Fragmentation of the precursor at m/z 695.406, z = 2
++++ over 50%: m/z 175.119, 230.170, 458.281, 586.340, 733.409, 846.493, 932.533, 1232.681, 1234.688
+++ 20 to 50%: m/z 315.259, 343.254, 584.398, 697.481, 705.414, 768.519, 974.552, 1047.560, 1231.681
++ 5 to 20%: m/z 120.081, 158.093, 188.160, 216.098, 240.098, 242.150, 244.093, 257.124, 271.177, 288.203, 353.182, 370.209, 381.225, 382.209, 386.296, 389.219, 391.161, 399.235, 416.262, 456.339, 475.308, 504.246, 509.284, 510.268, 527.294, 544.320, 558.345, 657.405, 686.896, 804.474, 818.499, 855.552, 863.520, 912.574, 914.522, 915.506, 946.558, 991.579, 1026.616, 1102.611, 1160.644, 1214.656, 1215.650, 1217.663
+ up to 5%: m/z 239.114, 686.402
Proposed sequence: (tmt)-LDQFIQQLR
Confidence: 0.99
Modifications: a TMT 6/10/11-plex tag on the N-terminus
Elemental formula: C60[13C]4H105N16[15N]O17
Calculated mass: 1388.7979 Da
Explained intensity: 70%
Neutral mass: 1388.797 Da
Order not fixed by the main ion series: none
Annotated peaks: 175.119 -> y1 +R; 288.203 -> y2 +L; 416.262 -> y3 +Q; 544.320 -> y4 +Q; 657.405 -> y5 +I; 804.474 -> y6 +F; 932.533 -> y7 +Q; 1047.560 -> y8 +D; 343.254 -> b1 +(tmt)-L; 458.281 -> b2 +D; 586.340 -> b3 +Q; 733.409 -> b4 +F; 846.493 -> b5 +I; 974.552 -> b6 +Q; 1102.611 -> b7 +Q; 158.093 -> y1-NH3; 271.177 -> y2-NH3; 399.235 -> y3-NH3; 527.294 -> y4-NH3; 915.506 -> y7-NH3; 315.259 -> a1; 558.345 -> a3; 705.414 -> a4; 818.499 -> a5; 946.558 -> a6; 686.402 -> precursor-H2O^2; 686.896 -> precursor-NH3^2; 216.098 -> int(DQ-CO); 242.150 -> int(IQ); 244.093 -> int(DQ); 257.124 -> int(QQ); 370.209 -> int(IQQ); 389.219 -> int(QFI); 391.161 -> int(DQF); 504.246 -> int(DQFI); 120.081 -> immonium F; 230.170 -> tag ion

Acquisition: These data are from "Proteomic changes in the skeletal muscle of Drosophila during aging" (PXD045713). The specimen is from Drosophila melanogaster. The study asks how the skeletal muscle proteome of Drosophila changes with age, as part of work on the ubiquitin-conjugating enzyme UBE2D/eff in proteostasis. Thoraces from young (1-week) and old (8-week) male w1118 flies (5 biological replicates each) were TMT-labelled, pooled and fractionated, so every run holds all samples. Conditions of this sample: run type: fraction series; strain: w1118; material: thorax (skeletal muscle), male; mixed conditions: age 1 week and 8 weeks; fraction: 11. Proteolysis: trypsin. The instrument in this experiment was Orbitrap Fusion; ions were fragmented by HCD.